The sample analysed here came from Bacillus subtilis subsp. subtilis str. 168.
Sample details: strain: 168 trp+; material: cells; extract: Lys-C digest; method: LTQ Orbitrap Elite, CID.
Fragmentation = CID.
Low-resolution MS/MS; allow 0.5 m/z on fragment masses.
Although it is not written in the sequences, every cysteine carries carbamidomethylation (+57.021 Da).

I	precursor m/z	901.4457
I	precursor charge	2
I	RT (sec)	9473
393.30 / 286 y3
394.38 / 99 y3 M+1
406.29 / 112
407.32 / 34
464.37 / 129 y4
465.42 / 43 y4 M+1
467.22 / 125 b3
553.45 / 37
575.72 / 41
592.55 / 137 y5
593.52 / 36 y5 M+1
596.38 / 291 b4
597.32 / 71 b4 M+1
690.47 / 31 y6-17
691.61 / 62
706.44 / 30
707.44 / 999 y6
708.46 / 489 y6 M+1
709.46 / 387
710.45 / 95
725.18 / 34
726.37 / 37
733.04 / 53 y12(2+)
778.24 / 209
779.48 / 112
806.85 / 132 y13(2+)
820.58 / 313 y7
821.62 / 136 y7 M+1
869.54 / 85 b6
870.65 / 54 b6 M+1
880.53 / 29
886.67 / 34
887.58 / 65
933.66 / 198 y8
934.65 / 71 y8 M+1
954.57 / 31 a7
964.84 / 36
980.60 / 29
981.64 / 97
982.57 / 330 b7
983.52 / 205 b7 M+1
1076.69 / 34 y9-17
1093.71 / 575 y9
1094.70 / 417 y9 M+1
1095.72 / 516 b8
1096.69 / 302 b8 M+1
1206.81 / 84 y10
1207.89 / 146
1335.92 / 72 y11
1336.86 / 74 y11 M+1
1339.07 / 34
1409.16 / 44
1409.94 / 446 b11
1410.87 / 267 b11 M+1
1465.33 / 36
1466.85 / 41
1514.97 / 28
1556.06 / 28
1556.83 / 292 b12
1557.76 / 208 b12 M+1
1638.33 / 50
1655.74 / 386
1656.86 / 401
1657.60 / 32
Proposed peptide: [Carbamyl]-FFEEICLLDQAFVK
Confidence: probable
Mods: carbamylation on the N-terminus
Chemical formula: C84H124N18O24S
Monoisotopic mass: 1800.8757 Da
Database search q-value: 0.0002
Protein: Elongation factor Ts (tsf, P80700)
Location: 234-247
Stretches of unproven order: V13-K14